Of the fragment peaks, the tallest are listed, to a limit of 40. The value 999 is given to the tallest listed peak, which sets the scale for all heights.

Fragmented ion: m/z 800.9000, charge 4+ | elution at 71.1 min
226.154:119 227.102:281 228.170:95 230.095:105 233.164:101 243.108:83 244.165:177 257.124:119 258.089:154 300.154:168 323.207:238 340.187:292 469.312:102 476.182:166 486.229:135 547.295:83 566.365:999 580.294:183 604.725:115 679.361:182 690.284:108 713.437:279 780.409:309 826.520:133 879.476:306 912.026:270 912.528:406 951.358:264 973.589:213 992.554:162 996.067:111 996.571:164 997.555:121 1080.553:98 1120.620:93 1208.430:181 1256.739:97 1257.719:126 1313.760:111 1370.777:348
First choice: [Acetyl]-SKYGPPC[Carbamidomethyl]PSC[Carbamidomethyl]PAPEFLGGPSVFLFPPKPK (90%)
Mods: acetylation on the N-terminus, carbamidomethylation on C7 and carbamidomethylation on C10; Elemental formula: C151H222N34O39S2; Theoretical neutral mass: 3199.5875 Da; Explained intensity: 36%; Cleavages seen: 9 of 28; Protein match: Immunoglobulin heavy constant gamma 4 (IGHG4, P01861); Taxon: Homo sapiens; Order taken from the database: S1-L16, P19-V21, P26-K27, P28-K29
Peak identities: 244.165 is y2 | 469.312 is y4 | 566.365 is y5 | 713.437 is y6 | 826.520 is y7 | 973.589 is y8 | 1256.739 is y11 | 1313.760 is y12 | 1370.777 is y13 | 226.154 is y2-H2O | 323.207 is PPK internal

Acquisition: The biological source of the sample is Homo sapiens. Sample details: material: serum antibodies; extract: desmoglein affinity column unbound fraction; method: LC-MS/MS, Q Exactive Plus. The fragments were produced by HCD.